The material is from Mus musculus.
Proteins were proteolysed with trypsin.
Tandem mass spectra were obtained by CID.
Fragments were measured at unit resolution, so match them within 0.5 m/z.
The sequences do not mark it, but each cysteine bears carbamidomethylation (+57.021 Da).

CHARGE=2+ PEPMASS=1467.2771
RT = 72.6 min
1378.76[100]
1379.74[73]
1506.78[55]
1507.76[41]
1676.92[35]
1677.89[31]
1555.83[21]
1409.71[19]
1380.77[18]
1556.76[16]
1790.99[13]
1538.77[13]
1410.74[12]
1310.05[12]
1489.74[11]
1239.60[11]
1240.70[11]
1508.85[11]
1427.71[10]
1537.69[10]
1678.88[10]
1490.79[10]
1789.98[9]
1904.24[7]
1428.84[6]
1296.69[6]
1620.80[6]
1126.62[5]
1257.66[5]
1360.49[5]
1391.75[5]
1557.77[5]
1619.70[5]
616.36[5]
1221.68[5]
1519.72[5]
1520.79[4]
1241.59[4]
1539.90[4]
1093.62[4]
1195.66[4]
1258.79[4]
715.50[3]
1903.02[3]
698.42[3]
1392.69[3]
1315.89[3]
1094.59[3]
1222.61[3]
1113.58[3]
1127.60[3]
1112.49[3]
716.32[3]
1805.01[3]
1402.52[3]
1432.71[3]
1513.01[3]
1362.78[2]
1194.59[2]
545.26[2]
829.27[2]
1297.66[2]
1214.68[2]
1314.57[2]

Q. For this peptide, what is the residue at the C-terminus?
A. R (arginine).

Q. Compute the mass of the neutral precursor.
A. 2932.540 Da, from (m/z − 1.00728) × 2.

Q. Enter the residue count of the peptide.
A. Number of residues: 28.

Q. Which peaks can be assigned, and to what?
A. 545.26: y5+, 616.36: y6+, 715.50: y7+, 716.32: b7+, 1093.62: y10+, 1094.59: y10+ iso1, 1126.62: b11-H2O+, 1194.59: y11+, 1239.60: b12-H2O+, 1240.70: b12-H2O+ iso1, 1257.66: b12+, 1258.79: b12+ iso1, 1296.69: b13-H2O+, 1310.05: y25++, 1314.57: b13+, 1378.76: y13+, 1379.74: y13+ iso1, 1409.71: b14-H2O+, 1410.74: b14-H2O+ iso1, 1427.71: b14+, 1428.84: b14+ iso1, 1489.74: y14-NH3+, 1490.79: y14-NH3+ iso1, 1506.78: y14+, 1507.76: y14+ iso1, 1537.69: b15-H2O+, 1538.77: b15-NH3+, 1539.90: b15-NH3+ iso1, 1555.83: b15+, 1556.76: b15+ iso1, 1676.92: y16+, 1677.89: y16+ iso1, 1789.98: y17+, 1903.02: y18+

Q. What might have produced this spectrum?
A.
* TLTPDSTVTDILGLQPSTSYQVAVSALR 0.99